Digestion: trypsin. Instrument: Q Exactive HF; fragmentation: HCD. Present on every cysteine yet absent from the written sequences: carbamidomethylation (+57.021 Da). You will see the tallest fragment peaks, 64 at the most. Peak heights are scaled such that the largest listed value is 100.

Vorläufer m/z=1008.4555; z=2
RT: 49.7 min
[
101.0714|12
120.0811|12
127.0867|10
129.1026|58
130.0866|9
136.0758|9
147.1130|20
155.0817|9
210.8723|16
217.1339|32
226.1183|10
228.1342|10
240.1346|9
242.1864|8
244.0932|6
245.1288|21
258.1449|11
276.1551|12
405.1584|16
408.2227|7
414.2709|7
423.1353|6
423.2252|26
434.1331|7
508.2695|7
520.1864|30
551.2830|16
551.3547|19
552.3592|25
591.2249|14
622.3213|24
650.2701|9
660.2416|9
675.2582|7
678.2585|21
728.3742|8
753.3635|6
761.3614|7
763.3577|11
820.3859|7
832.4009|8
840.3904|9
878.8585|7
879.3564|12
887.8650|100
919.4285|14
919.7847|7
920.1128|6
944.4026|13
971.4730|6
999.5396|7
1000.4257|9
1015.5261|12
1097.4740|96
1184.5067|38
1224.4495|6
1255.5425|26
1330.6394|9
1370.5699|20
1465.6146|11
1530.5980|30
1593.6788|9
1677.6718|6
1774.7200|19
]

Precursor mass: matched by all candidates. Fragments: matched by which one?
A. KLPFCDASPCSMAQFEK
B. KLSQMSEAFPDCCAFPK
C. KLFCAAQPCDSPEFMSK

A
Matched b and y ions per candidate: 23 for A, 5 for B and 5 for C.

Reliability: 0.99
Identified fragments:
147.1130 → y1
276.1551 → y2
423.2252 → y3
551.2830 → y4
622.3213 → y5
753.3635 → y6
840.3904 → y7
1000.4257 → y8
1097.4740 → y9
1184.5067 → y10
1255.5425 → y11
1370.5699 → y12
1530.5980 → y13
1677.6718 → y14
1774.7200 → y15
887.8650 → y15(2+)
944.4026 → y16(2+)
242.1864 → b2
761.3614 → b6
832.4009 → b7
919.4285 → b8
1465.6146 → b13
1593.6788 → b14
129.1026 → y1-H2O
130.0866 → y1-NH3
258.1449 → y2-H2O
878.8585 → y15-H2O(2+)
879.3564 → y15-NH3(2+)
217.1339 → PF-CO internal
245.1288 → PF internal
405.1584 → PFC internal
423.1353 → FCD internal
434.1331 → CDAS internal
520.1864 → PFCD internal
591.2249 → PFCDA internal
675.2582 → PCSMAQ internal
678.2585 → PFCDAS internal
101.0714 → imm. Q
120.0811 → imm. F